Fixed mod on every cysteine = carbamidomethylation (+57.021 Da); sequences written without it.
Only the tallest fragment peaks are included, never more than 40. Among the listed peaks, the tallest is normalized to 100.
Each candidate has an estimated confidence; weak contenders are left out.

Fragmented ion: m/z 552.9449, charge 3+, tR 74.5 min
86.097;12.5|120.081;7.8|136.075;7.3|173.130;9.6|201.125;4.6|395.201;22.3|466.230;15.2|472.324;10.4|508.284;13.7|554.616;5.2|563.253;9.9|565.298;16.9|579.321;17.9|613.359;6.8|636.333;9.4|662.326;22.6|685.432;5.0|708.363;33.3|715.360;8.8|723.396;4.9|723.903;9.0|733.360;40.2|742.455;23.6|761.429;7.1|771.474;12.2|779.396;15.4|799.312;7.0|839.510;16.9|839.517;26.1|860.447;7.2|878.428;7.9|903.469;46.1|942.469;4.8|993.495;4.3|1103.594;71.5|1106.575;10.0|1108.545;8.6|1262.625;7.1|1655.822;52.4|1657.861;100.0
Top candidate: LTTADVNYAEALGYR
Reliability: strong
Next best: nothing close
Modified residues: none
Error: -1.6 ppm
Explained intensity: 24%
Bond coverage: 6 of 14
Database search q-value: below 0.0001
Neutral mass: 1655.813 Da
Order not fixed by the main ion series: L1-N7, G13-R15
Annotated peaks: 708.363 is y6 | 662.326 is y12-H2O^2 | 395.201 is y3 | 579.321 is y5 | 779.396 is y7 | 508.284 is y4 | 86.097 is imm. L/I | 715.360 is b7 | 878.428 is b8 | 136.075 is imm. Y | 1262.625 is b12 | 942.469 is y8

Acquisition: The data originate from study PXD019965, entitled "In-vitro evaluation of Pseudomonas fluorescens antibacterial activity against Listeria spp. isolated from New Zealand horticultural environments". Species of origin: Pseudomonas fluorescens. The sample: material: cells; medium: BHI broth; time: 24 h growth; extract: whole-cell lysate, tryptic digest. The digestion used trypsin. The experiment used TripleTOF 6600 as its mass spectrometer.